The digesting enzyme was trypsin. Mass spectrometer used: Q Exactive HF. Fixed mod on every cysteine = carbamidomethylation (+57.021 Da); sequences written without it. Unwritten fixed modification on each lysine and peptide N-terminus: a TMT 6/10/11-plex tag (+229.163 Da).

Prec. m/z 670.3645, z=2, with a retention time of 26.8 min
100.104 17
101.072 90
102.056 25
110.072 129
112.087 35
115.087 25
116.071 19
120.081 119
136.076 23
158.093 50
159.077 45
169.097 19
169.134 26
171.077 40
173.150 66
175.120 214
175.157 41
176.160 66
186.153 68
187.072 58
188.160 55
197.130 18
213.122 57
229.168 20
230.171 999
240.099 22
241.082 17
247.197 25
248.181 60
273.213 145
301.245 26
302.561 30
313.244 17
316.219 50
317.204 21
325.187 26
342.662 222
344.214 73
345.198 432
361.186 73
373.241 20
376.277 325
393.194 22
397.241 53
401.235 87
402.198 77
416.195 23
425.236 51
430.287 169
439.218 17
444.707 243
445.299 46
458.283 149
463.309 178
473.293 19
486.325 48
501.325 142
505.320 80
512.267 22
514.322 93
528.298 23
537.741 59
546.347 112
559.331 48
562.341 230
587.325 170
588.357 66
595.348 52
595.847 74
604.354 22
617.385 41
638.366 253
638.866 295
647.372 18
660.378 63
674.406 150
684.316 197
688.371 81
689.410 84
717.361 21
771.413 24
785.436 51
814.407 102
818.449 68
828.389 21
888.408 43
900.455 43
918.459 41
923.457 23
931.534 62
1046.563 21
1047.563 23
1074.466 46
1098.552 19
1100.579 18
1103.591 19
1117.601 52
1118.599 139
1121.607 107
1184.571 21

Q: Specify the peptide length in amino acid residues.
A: Length: 7 residues.

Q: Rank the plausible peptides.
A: DIETM[Oxidation]EK 0.98

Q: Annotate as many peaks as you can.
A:
102.056 → imm. E
230.171 → whole tag
317.204 → a1
345.198 → b1
376.277 → y1
430.287 → a2
458.283 → b2
505.320 → y2
559.331 → a3
587.325 → b3
588.357 → y3-CH4SO
638.366 → parent-CH4SO++
638.866 → parent-CH4SO++ iso1
660.378 → a4
688.371 → b4
689.410 → y4-CH4SO
771.413 → b5-CH4SO
818.449 → y5-CH4SO
900.455 → b6-CH4SO
931.534 → y6-CH4SO

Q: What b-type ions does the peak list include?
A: b1, b2, b3 and b4.

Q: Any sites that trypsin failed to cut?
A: There are none.

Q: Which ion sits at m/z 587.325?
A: m/z: 587.325 | Ion: b3 | Description: the first 3 residues (DIE), charge 1+